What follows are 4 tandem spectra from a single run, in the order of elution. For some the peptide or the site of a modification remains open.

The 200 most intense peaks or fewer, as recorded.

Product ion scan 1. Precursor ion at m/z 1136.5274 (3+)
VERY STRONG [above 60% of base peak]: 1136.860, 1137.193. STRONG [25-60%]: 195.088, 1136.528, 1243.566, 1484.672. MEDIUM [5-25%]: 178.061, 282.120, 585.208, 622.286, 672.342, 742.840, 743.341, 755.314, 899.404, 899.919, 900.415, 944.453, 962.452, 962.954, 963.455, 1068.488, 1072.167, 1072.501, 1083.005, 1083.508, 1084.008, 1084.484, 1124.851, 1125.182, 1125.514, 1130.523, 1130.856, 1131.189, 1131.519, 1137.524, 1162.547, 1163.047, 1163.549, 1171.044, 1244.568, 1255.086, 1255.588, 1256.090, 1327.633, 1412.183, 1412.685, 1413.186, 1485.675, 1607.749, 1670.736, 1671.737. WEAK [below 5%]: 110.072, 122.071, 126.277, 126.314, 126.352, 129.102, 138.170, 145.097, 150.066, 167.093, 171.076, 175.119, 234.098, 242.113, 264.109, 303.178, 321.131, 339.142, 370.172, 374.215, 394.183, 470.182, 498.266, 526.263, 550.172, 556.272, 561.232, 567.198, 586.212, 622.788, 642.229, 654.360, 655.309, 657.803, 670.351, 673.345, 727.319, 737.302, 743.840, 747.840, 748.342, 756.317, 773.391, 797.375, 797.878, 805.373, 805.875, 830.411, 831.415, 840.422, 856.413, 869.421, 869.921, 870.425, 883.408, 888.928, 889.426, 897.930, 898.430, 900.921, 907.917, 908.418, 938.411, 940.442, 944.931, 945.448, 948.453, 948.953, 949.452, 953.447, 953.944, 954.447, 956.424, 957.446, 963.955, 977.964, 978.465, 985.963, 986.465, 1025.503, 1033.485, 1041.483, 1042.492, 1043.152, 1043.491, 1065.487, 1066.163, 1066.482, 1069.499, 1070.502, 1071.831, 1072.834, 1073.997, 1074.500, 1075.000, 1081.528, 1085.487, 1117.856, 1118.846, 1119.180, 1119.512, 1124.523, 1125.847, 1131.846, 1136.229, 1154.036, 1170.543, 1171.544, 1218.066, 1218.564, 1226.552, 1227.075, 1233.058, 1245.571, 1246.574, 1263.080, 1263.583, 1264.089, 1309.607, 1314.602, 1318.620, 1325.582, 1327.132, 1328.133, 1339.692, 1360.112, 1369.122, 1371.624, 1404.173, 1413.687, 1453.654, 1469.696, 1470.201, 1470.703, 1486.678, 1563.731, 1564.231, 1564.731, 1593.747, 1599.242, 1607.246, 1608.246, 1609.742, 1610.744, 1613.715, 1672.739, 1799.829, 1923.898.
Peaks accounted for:
- y1 +R, 175.119
- y3 +GA, 303.178
- y4 +A, 374.215
- y7 +P(ox)GQ, 672.342
- y8 +T, 773.391
- y9 +G, 830.411
- y10 +N, 944.453
- y12 +GE, 1130.523
- y13 +P(ox), 1243.566
- y13^2, 622.286
- y14 +A, 1314.602
- y14^2, 657.803
- y15 +G, 1371.624
- y16 +P(ox), 1484.672
- y16^2, 742.840
- y17 +E, 1613.715
- y18 +G, 1670.736
- y19^2 +K, 899.919
- y21^2 +GV, 977.964
- y25^2, 1162.547
- y27^2 +GQ, 1255.086
- y33^2, 1563.731
- y34^2 +S, 1607.246
- y34^3, 1071.831
- b2 +GH, 195.088
- b3 +S, 282.120
- b4 +G, 339.142
- b9, 899.404
- b10 +G, 956.424
- b11 +Q, 1084.484
- b14 +P(ox)GA, 1325.582
- b15 +Q, 1453.654
- b17 +GV, 1609.742
- b17^2, 805.373
- b18^2 +K, 869.421
- b19^2 +G, 897.930
- b20 +E, 1923.898
- b20^2, 962.452
- b23^2 +P(ox)GA, 1083.005
- y7-NH3, 655.309
- y20-H2O^2, 940.442
- y22-NH3^2, 1033.485
- y25-NH3^2, 1154.036
- y26-NH3^2, 1218.066
- b3-H2O, 264.109
- b4-H2O, 321.131
- b10-H2O, 938.411
- b11-H2O, 1066.482
- b19-H2O^2, 888.928
- b20-H2O^2, 953.447
- b20-NH3^2, 953.944
- b23-H2O^2, 1073.997
- b29-NH3^2, 1360.112
- a2, 167.093
- parent^3, 1136.528
- P(ox)G internal, 171.076
- QP(ox) internal, 242.113
- QP(ox)GA internal, 370.172
- P(ox)GAQGV internal, 526.263
- imm. H, 110.072
- y13^2 M+1, 622.788
- y7 M+1, 673.345
- y16^2 M+1, 743.341
- y16^2 M+2, 743.840
- b17^2 M+1, 805.875
- y9 M+1, 831.415
- b18^2 M+1, 869.921
- b18^2 M+2, 870.425
- b19-H2O^2 M+1, 889.426
- b19^2 M+1, 898.430
- y19^2 M+1, 900.415
- y19^2 M+2, 900.921
- y10 M+1, 945.448
- b20-NH3^2 M+1, 954.447
- b20^2 M+1, 962.954
- b20^2 M+2, 963.455
- b20^2 M+3, 963.955
- y21^2 M+1, 978.465
- y34^3 M+1, 1072.167
- y34^3 M+2, 1072.501
- y34^3 M+3, 1072.834
- b23-H2O^2 M+1, 1074.500
- b23-H2O^2 M+2, 1075.000
- b23^2 M+1, 1083.508
- b23^2 M+2, 1084.008
- b11 M+1, 1085.487
- y12 M+1, 1131.519
- parent^3 M+1, 1136.860
- parent^3 M+2, 1137.193
- parent^3 M+3, 1137.524
- y25^2 M+1, 1163.047
- y25^2 M+2, 1163.549
- y26-NH3^2 M+1, 1218.564
- y13 M+1, 1244.568
- y13 M+2, 1245.571
- y13 M+3, 1246.574
- y27^2 M+1, 1255.588
- y27^2 M+2, 1256.090
- y16 M+1, 1485.675
- y16 M+2, 1486.678
- y33^2 M+1, 1564.231
- y33^2 M+2, 1564.731
- y34^2 M+1, 1607.749
- y34^2 M+2, 1608.246
- b17 M+1, 1610.744
- y18 M+1, 1671.737
- y18 M+2, 1672.739
Candidate: GHSGM(ox)DGLKGQP(ox)GAQGVKGEP(ox)GAP(ox)GENGTP(ox)GQAGAR 65%

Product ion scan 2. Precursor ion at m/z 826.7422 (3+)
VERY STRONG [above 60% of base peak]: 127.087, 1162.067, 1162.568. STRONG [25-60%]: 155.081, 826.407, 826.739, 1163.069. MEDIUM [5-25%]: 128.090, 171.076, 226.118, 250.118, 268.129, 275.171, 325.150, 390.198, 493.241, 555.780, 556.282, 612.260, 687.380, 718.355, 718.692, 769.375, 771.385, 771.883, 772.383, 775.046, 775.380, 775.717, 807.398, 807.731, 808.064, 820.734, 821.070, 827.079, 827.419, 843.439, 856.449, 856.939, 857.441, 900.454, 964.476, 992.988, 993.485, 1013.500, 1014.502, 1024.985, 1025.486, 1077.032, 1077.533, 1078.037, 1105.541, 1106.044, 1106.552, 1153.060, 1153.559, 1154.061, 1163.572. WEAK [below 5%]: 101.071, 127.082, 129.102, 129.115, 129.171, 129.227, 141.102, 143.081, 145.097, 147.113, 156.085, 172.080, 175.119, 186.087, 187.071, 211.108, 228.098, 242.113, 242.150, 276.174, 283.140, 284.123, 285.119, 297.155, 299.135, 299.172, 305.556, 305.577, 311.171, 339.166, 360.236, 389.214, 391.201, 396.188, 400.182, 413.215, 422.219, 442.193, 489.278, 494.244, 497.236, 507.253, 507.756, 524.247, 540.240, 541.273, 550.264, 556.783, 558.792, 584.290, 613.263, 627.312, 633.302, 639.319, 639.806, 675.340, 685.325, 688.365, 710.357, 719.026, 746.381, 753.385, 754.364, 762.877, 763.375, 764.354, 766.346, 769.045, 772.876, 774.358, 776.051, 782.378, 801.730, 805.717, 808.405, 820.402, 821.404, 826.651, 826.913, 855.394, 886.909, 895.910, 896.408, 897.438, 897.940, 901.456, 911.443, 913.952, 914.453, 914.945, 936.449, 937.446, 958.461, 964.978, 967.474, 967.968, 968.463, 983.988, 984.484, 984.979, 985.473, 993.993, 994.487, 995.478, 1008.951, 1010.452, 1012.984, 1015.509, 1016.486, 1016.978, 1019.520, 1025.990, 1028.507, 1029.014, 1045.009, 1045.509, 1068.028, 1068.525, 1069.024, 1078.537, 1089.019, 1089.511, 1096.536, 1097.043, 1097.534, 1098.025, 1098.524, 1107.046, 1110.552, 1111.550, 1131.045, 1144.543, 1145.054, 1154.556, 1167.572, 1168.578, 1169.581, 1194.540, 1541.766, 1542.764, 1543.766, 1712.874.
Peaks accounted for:
- y1 +R, 175.119
- y3 +GK, 360.236
- y4 +E, 489.278
- y6 +GE, 675.340
- y7 +A, 746.381
- y8 +P, 843.439
- y8^2, 422.219
- y9 +G, 900.454
- y26^3, 807.398
- y8-H2O^2, 413.215
- parent-H2O^3, 820.402
- parent-NH3^3, 820.734
- parent^3, 826.407
- imm. Q, 101.071
- y26^3 M+1, 807.731
- y26^3 M+2, 808.064
- y26^3 M+3, 808.405
- parent-NH3^3 M+1, 821.070
- parent-NH3^3 M+2, 821.404
- parent^3 M+1, 826.739
- parent^3 M+2, 827.079
- parent^3 M+3, 827.419
- y9 M+1, 901.456
Candidate: GDTGAKGEPGATGVQGPPGPAGEEGKR picked at isotope +1 75%

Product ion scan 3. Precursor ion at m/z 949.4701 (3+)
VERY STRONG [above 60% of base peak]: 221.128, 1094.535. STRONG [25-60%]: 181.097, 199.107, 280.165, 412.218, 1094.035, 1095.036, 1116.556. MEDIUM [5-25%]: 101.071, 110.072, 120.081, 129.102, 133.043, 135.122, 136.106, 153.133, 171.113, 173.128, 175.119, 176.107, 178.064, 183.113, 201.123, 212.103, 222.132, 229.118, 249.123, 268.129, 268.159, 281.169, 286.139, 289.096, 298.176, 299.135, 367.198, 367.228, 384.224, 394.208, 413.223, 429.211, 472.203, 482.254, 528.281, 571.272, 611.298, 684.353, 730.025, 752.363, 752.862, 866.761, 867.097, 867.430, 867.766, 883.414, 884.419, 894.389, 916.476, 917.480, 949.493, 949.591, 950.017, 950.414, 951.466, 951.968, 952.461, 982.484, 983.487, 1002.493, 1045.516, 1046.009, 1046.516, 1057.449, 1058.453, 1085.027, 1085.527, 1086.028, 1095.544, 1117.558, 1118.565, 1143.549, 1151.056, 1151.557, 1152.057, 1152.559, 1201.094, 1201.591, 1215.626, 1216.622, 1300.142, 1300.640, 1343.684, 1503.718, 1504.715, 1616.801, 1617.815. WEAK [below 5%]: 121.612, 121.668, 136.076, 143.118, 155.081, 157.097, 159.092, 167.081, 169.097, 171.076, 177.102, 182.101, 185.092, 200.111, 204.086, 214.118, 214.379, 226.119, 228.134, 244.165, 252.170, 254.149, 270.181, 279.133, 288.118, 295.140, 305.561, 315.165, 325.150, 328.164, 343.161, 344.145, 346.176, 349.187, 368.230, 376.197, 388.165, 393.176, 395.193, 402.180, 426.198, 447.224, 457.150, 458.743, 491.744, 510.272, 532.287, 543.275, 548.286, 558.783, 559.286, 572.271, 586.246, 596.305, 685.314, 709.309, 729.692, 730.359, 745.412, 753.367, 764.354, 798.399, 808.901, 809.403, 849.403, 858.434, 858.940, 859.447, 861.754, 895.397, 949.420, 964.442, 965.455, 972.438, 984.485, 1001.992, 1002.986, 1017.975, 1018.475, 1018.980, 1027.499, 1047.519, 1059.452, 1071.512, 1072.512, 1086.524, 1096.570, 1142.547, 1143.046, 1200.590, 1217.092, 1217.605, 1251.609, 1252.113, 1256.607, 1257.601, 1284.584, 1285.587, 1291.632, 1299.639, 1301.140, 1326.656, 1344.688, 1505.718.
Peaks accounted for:
- y1 +K(+6), 153.133
- y2 +D, 268.159
- y3 +V, 367.228
- y4 +D, 482.254
- y5 +E, 611.298
- y6 +K(+6), 745.412
- y8 +GN, 916.476
- y8^2, 458.743
- y9 +E, 1045.516
- y10 +A, 1116.556
- y10^2, 558.783
- y11 +V, 1215.626
- y13^2 +C(cam)Q, 752.363
- y14 +I, 1616.801
- y14^2, 808.901
- y15^2 +V, 858.434
- y17^2 +GE, 951.466
- y18^2 +T, 1001.992
- y20^2 +PS, 1094.035
- y21^2 +N, 1151.056
- y22^2 +V, 1200.590
- y24^2 +PT, 1299.639
- y24^3, 866.761
- b2 +TF, 249.123
- b3 +P, 346.176
- b4 +T, 447.224
- b10, 1002.493
- b13 +EVI, 1343.684
- b14 +C(cam), 1503.718
- y1-H2O, 135.122
- y1-NH3, 136.106
- y9-H2O, 1027.499
- y20-H2O^2, 1085.027
- y20-NH3^2, 1085.527
- y21-NH3^2, 1142.547
- b3-H2O, 328.164
- b4-H2O, 429.211
- b5-H2O, 528.281
- b13-NH3, 1326.656
- a2, 221.128
- PST-H2O internal, 268.129
- PTV-H2O internal, 280.165
- PST internal, 286.139
- TGE internal, 288.118
- PTV internal, 298.176
- NPS internal, 299.135
- TVN internal, 315.165
- PSTG internal, 343.161
- EDV internal, 344.145
- C(cam)QV internal, 388.165
- IC(cam)Q internal, 402.180
- PTVN internal, 412.218
- PSTGE internal, 472.203
- PSTGEV internal, 571.272
- PTVNPS internal, 596.305
- imm. Q, 101.071
- imm. F, 120.081
- imm. C(cam), 133.043
- a2 M+1, 222.132
- PTV-H2O internal M+1, 281.169
- y3 M+1, 368.230
- PTVN internal M+1, 413.223
- y10^2 M+1, 559.286
- PSTGEV internal M+1, 572.271
- y13^2 M+1, 752.862
- y13^2 M+2, 753.367
- y14^2 M+1, 809.403
- y15^2 M+1, 858.940
- y15^2 M+2, 859.447
- y24^3 M+1, 867.097
- y24^3 M+2, 867.430
- y24^3 M+3, 867.766
- y8 M+1, 917.480
- y17^2 M+1, 951.968
- y17^2 M+2, 952.461
- y9 M+1, 1046.516
- y9 M+2, 1047.519
- y20-NH3^2 M+1, 1086.028
- y20-NH3^2 M+2, 1086.524
- y20^2 M+1, 1094.535
- y20^2 M+2, 1095.036
- y20^2 M+3, 1095.544
- y10 M+1, 1117.558
- y10 M+2, 1118.565
- y21-NH3^2 M+1, 1143.046
- y21-NH3^2 M+2, 1143.549
- y21^2 M+1, 1151.557
- y21^2 M+2, 1152.057
- y21^2 M+3, 1152.559
- y11 M+1, 1216.622
- b13 M+1, 1344.688
- b14 M+1, 1504.715
- b14 M+2, 1505.718
- y14 M+1, 1617.815
Candidate: TFPTVNPSTGEVIC(cam)QVAEGNK(+6)EDVDK(+6) 99%
Precursor mass error: +1.5 ppm

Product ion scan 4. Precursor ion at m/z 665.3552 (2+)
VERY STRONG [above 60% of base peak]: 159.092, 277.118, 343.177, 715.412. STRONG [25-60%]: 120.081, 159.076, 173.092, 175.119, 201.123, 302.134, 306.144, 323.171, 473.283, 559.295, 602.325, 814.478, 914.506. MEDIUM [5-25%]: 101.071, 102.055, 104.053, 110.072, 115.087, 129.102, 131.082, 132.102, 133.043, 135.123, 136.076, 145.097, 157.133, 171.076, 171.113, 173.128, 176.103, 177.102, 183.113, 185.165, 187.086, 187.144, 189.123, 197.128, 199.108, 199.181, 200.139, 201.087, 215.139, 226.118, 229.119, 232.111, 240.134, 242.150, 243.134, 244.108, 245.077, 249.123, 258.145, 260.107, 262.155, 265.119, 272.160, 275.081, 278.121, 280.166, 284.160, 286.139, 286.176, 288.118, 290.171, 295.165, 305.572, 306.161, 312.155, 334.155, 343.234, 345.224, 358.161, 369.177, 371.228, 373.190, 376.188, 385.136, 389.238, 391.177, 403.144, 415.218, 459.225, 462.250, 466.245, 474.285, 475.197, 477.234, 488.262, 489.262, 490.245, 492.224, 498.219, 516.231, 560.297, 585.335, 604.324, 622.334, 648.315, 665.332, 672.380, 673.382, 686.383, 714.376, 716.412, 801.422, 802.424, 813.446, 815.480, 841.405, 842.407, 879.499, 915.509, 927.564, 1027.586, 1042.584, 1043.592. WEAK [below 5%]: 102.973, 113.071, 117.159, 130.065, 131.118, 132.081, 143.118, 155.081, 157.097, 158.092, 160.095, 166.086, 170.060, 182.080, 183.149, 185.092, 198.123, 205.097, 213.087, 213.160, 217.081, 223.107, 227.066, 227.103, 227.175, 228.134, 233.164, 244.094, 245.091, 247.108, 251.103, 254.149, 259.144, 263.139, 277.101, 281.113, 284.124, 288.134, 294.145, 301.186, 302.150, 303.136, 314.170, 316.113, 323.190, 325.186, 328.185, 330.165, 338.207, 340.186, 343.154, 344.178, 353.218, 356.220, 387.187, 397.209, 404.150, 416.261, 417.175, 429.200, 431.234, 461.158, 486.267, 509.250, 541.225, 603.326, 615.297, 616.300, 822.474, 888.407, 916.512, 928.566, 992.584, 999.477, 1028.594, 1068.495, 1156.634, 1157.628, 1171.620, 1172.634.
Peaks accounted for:
- y1 +R, 175.119
- y3 +GL, 345.224
- y4 +A, 416.261
- y5 +G, 473.283
- y6 +E, 602.325
- y7 +L, 715.412
- y8 +V, 814.478
- y9 +L, 927.564
- y10 +D, 1042.584
- y11 +E, 1171.620
- b2 +SA, 159.076
- b3 +E, 288.118
- b4 +D, 403.144
- b5 +L, 516.231
- b6 +V, 615.297
- y1-NH3, 158.092
- b4-H2O, 385.136
- b5-H2O, 498.219
- a2, 131.082
- imm. E, 102.055
- b4 M+1, 404.150
- y5 M+1, 474.285
- y6 M+1, 603.326
- y7 M+1, 716.412
- y8 M+1, 815.480
- y9 M+1, 928.566
- y10 M+1, 1043.592
- y11 M+1, 1172.634
Candidate: SAEDLVLEGAGLR 99%
Precursor mass error: +1.7 ppm

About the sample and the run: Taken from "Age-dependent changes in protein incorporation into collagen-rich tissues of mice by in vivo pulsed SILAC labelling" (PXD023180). This sample is of Mus musculus origin. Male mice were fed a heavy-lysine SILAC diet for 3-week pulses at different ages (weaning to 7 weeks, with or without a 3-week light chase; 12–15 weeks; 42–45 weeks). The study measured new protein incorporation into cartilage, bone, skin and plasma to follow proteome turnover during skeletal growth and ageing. Recorded for this sample: treatment: pulsed SILAC heavy lysine diet. Proteolytic enzyme: trypsin. Ions fragmented via HCD.